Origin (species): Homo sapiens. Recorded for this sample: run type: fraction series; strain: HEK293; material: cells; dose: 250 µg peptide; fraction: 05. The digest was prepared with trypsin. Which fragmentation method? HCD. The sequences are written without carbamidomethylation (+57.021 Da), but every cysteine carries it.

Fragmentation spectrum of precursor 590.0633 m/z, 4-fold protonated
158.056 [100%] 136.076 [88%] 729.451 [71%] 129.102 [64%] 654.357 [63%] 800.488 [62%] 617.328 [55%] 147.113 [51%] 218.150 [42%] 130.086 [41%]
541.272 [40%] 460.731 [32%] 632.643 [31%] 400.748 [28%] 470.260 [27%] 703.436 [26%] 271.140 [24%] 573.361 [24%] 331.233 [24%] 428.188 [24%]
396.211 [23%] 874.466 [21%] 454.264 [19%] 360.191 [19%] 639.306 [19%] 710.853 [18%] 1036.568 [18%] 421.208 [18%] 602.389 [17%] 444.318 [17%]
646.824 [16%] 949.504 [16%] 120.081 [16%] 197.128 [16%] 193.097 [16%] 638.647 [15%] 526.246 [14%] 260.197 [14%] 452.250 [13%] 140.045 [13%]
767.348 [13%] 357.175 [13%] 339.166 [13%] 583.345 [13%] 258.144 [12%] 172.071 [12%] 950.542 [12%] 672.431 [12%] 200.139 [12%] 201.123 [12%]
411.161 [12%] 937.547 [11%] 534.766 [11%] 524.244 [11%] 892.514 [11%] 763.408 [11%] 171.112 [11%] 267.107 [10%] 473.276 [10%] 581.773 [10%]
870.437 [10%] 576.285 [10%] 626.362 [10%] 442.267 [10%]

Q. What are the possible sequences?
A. [Acetyl]-DGNVLLHEMQIQHPTASLIAK
Probability correct: 99%
Next best: nothing close

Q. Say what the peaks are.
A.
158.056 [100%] [n/a] 136.076 [88%] [n/a] 729.451 [71%] [n/a] 129.102 [64%] [y1-H2O] 654.357 [63%] [b6] 800.488 [62%] [y8] 617.328 [55%] [n/a] 147.113 [51%] [y1] 218.150 [42%] [y2] 130.086 [41%] [y1-NH3]
541.272 [40%] [b5] 460.731 [32%] [b8^2+] 632.643 [31%] [n/a] 400.748 [28%] [y8^2+] 470.260 [27%] [int(PTASL)] 703.436 [26%] [y7] 271.140 [24%] [int(GNV)] 573.361 [24%] [n/a] 331.233 [24%] [y3] 428.188 [24%] [n/a]
396.211 [23%] [b7^2+] 874.466 [21%] [n/a] 454.264 [19%] [n/a] 360.191 [19%] [n/a] 639.306 [19%] [n/a] 710.853 [18%] [b12^2+] 1036.568 [18%] [n/a] 421.208 [18%] [n/a] 602.389 [17%] [y6] 444.318 [17%] [y4]
646.824 [16%] [b11^2+] 949.504 [16%] [n/a] 120.081 [16%] [n/a] 197.128 [16%] [n/a] 193.097 [16%] [n/a] 638.647 [15%] [b17^3+] 526.246 [14%] [b9^2+] 260.197 [14%] [n/a] 452.250 [13%] [n/a] 140.045 [13%] [n/a]
767.348 [13%] [n/a] 357.175 [13%] [int(PTAS)] 339.166 [13%] [n/a] 583.345 [13%] [int(PTASLI)] 258.144 [12%] [n/a] 172.071 [12%] [n/a] 950.542 [12%] [n/a] 672.431 [12%] [n/a] 200.139 [12%] [y2-H2O] 201.123 [12%] [y2-NH3]
411.161 [12%] [n/a] 937.547 [11%] [y9] 534.766 [11%] [n/a] 524.244 [11%] [b5-NH3] 892.514 [11%] [n/a] 763.408 [11%] [n/a] 171.112 [11%] [n/a] 267.107 [10%] [n/a] 473.276 [10%] [n/a] 581.773 [10%] [b10-NH3^2+]
870.437 [10%] [n/a] 576.285 [10%] [n/a] 626.362 [10%] [n/a] 442.267 [10%] [n/a]

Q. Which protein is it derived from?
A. T-complex protein 1 subunit zeta (CCT6A, P40227), residues 59 to 79.

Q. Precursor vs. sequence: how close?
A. The calculated m/z is 590.0625, so the error is +1.3 ppm.